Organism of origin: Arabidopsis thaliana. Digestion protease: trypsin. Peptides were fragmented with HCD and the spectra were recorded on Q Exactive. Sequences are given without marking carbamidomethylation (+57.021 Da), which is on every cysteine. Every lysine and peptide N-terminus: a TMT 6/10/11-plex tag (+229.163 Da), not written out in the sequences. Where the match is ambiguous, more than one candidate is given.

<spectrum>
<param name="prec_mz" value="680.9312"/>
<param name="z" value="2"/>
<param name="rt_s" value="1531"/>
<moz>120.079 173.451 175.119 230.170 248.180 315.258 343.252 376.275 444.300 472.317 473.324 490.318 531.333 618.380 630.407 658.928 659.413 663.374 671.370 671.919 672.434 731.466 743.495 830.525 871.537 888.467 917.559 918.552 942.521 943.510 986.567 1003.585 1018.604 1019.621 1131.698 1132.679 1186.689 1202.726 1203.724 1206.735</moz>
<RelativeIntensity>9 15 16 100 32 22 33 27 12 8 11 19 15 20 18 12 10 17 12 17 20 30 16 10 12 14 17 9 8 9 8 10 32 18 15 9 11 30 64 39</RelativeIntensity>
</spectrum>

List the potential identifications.
1) LTSVLQNK (0.99)

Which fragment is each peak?
cleaved tag = 230.170, a1 = 315.258, b1 = 343.252, y1 = 376.275, b2 = 444.300, y2 = 490.318, b3 = 531.333, y3 = 618.380, b4 = 630.407, p-H2O++ = 671.919, y4 = 731.466, b5 = 743.495, y5 = 830.525, b6 = 871.537, y6 = 917.559, y7 = 1018.604

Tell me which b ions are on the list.
b1, b2, b3, b4, b5 and b6.

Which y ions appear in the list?
y1, y2, y3, y4, y5, y6 and y7.

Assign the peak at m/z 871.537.
At m/z 871.537 the ion is b6, which denotes the first 6 residues (LTSVLQ), charge 1+.